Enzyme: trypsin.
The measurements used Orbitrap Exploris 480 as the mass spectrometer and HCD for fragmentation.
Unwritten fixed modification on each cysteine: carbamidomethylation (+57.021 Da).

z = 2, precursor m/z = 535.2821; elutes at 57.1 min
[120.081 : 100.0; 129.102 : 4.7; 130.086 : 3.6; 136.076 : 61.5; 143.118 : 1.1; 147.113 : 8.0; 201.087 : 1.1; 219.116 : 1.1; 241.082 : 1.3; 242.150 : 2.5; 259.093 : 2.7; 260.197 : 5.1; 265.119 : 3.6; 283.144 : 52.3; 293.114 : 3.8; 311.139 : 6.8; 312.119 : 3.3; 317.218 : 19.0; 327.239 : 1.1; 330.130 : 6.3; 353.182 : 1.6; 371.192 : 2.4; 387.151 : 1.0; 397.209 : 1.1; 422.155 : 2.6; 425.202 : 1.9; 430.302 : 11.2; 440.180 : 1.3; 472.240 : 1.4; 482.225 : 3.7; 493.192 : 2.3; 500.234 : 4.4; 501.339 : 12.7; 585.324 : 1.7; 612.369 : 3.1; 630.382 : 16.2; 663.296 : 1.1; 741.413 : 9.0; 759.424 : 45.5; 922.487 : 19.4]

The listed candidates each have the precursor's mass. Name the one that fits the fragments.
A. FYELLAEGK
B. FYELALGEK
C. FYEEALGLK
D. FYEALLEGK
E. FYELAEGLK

Chosen: C (FYEEALGLK). The b and y ion matches total 6 for A, 6 for B, 10 for C, 6 for D and 8 for E.

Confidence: very high
Peak labels: Imm-F at 120.081; y1-18 at 129.102; y1-17 at 130.086; Imm-Y at 136.076; y1 at 147.113; EA internal at 201.087; EE-18 internal at 241.082; ALG internal at 242.150; EE internal at 259.093; y2 at 260.197; YE-28 internal at 265.119; a2 at 283.144; YE internal at 293.114; b2 at 311.139; EEA-18 internal at 312.119; y3 at 317.218; EEA internal at 330.130; EALG internal at 371.192; YEE internal at 422.155; y4 at 430.302; b3 at 440.180; YEEA internal at 493.192; y5 at 501.339; y6-18 at 612.369; y6 at 630.382; y7-18 at 741.413; y7 at 759.424; y8 at 922.487